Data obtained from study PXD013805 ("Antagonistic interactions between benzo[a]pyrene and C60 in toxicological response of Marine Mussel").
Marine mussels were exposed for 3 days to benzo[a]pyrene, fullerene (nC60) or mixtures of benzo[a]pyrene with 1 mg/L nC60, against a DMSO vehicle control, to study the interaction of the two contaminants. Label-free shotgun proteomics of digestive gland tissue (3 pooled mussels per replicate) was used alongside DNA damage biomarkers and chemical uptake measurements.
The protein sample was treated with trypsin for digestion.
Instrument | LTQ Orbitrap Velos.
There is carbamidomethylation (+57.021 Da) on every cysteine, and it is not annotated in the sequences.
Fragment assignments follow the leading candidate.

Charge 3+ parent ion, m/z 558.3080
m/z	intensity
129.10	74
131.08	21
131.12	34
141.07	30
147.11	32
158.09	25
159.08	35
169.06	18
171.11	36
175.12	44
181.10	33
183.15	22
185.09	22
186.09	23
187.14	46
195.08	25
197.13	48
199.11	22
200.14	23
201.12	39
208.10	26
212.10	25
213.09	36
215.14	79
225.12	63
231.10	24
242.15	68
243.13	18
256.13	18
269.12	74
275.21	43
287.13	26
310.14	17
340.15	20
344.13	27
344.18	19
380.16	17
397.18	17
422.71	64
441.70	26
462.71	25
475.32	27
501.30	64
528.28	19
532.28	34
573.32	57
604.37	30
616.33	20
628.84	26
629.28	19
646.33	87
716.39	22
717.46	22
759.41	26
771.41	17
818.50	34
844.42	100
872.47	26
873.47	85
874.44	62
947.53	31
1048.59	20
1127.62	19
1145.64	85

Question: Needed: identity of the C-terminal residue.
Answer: K (lysine).

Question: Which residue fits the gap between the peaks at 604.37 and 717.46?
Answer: That is a gap of 113.09, so it matches leucine or isoleucine (L/I) (residue mass 113.08).

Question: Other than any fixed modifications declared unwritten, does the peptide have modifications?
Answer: No.

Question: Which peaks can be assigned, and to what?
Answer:
- y1, 147.11
- y2, 275.21
- y4, 475.32
- y5, 604.37
- y6, 717.46
- y7, 818.50
- y8, 947.53
- y9, 1048.59
- y10, 1145.64
- y10(2+), 573.32
- y13(2+), 716.39
- b2, 242.15
- b5, 528.28
- y1-H2O, 129.10
- y10-H2O, 1127.62
- y11-NH3(2+), 628.84
- y14-H2O(2+), 771.41
- b2-NH3, 225.12
- int(QGT-H2O), 269.12
- int(QGT), 287.13
- int(ETL), 344.18

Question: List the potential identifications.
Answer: LQGTQPTETLETVKK (very strong)

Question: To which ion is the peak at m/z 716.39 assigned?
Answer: The signal at m/z 716.39 corresponds to y13(2+), namely the last 13 residues (GTQPTETLETVKK), charge 2+.

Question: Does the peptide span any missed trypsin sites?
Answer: 1: after K14.

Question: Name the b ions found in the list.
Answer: b2 and b5.

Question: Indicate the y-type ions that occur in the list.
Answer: y1, y2, y4, y5, y6, y7, y8, y9, y10 and y13.